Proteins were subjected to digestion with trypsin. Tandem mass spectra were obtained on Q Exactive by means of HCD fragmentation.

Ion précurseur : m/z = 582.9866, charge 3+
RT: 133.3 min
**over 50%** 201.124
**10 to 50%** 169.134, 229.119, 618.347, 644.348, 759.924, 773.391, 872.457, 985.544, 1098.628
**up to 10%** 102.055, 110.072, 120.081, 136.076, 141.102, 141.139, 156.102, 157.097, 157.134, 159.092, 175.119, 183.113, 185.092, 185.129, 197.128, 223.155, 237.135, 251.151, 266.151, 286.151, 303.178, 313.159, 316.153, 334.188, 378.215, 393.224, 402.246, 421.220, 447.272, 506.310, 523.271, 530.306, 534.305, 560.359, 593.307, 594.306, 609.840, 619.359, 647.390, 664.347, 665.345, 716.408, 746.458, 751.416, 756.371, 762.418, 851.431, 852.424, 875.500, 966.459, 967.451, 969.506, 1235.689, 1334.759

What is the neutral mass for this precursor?
The expression (m/z − 1.00728) × 3 evaluates to 1745.938 Da.

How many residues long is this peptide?
A total of 15 residues.

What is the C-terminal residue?
Arginine [R].

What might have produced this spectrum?
* DISPVHLLVENQVQR - 0.99

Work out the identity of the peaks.
y1 175.119; y2 303.178; y3 402.246; y4 530.306; y5 644.348; y6 773.391; y7 872.457; y8 985.544; y9 1098.628; y10 1235.689; y10^2+ 618.347; y11 1334.759; y12^2+ 716.408; y13^2+ 759.924; b2 229.119; b3 316.153; b7 762.418; b8 875.500; y2-NH3 286.151; y6-NH3 756.371; y10-NH3^2+ 609.840; y13-NH3^2+ 751.416; a2 201.124; internal SP-CO 157.097; internal PV-CO 169.134; internal SP 185.092; internal PV 197.128; internal HL-CO 223.155; internal VH 237.135; internal HL 251.151; internal PVH 334.188; internal SPVH 421.220; internal PVHL 447.272; internal PVHLL 560.359; imm. E 102.055; imm. H 110.072

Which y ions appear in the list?
y1, y2, y3, y4, y5, y6, y7, y8, y9, y10, y11, y12 and y13.